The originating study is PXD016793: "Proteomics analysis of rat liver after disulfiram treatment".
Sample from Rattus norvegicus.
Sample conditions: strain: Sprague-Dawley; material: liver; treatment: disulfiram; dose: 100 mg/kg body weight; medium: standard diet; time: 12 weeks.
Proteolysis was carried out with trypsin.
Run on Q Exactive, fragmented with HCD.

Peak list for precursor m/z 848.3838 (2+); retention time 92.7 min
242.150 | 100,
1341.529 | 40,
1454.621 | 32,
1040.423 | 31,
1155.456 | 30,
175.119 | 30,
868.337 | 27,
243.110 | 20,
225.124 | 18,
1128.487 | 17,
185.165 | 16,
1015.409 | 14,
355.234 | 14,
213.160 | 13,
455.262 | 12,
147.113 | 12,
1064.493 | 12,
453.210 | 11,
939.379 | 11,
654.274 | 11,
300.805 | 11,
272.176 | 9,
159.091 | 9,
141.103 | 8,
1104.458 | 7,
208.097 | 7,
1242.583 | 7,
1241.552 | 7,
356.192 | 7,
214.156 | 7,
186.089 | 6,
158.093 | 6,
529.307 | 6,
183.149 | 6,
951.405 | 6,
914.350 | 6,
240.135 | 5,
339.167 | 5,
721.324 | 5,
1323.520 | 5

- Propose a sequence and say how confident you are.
  LQIWDTAGQDDYDR
Confidence: very strong

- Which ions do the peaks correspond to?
  175.119 y1
453.210 y3
868.337 y7
939.379 y8
1040.423 y9
1155.456 y10
1341.529 y11
1454.621 y12
242.150 b2
355.234 b3
158.093 y1-NH3
1323.520 y11-H2O
225.124 b2-NH3
214.156 a2
186.089 int(GQ)
159.091 immonium W